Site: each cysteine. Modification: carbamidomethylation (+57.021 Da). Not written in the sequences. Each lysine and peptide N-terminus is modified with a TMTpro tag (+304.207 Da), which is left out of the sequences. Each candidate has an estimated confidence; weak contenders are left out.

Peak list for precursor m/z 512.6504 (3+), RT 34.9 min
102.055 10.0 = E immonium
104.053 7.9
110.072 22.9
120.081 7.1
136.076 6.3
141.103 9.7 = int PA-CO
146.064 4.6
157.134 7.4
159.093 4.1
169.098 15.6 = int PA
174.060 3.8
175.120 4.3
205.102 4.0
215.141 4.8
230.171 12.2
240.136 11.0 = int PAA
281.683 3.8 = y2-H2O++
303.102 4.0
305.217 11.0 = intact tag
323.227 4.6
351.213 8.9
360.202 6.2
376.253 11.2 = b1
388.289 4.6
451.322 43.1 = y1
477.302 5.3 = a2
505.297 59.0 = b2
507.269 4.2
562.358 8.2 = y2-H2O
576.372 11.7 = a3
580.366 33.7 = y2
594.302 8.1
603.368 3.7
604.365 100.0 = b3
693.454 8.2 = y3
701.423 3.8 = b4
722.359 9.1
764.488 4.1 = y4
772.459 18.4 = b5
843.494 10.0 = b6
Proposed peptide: AEVPAALEK [0.99]
PTMs: only the fixed ones
Formula: C57[13C]14H120N12[15N]4O20
Theoretical neutral mass: 1534.9216 Da
Precursor error: +5.1 ppm
Intensity explained: 73%
Cleavages seen: 8 of 8
Source protein: Thiamine-triphosphatase (Thtpa, Q8JZL3)
Protein positions: 166-174
Taxon: Mus musculus
Measured neutral mass: 1534.929 Da
Order not fixed by the main ion series: none

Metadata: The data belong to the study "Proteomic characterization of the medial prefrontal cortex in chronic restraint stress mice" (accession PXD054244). The origin of the sample is Mus musculus. The sample: material: medial prefrontal cortex. For digestion, trypsin was used. Source instrument: Orbitrap Fusion Lumos.